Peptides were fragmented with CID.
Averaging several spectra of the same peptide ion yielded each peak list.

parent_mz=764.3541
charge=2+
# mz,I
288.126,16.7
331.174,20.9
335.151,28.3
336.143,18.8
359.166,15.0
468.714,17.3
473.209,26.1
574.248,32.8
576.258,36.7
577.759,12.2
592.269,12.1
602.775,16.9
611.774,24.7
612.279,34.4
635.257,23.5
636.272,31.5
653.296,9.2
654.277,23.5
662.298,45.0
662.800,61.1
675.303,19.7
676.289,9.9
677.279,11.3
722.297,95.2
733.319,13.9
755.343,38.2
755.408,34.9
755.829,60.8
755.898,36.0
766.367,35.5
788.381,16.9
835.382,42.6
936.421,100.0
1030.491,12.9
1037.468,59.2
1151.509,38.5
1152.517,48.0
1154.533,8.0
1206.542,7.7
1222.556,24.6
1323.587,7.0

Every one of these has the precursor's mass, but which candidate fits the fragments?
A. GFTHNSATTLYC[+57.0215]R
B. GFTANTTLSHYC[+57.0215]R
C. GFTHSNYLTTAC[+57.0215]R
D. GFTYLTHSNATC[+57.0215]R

B, i.e. GFTANTTLSHYC[+57.0215]R.

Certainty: confident, 99%
Marked peaks: 335.15 y2 | 635.26 y4 | 722.30 y5 | 835.38 y6 | 936.42 y7 | 468.71 y7^2+ | 1037.47 y8 | 1151.51 y9 | 576.26 y9^2+ | 1222.56 y10 | 611.77 y10^2+ | 1323.59 y11 | 662.30 y11^2+ | 592.27 b6 | 1030.49 b10 | 677.28 b12^2+ | 602.78 y10-H2O^2+ | 653.30 y11-H2O^2+ | 288.13 b3-H2O | 359.17 b4-H2O | 473.21 b5-H2O | 574.25 b6-H2O | 675.30 b7-H2O | 676.29 b7-NH3 | 788.38 b8-H2O | 755.34 precursor-H2O^2+ | 755.83 precursor-NH3^2+ | 612.28 y10^2+ iso1 | 662.80 y11^2+ iso1 | 1152.52 y9 iso1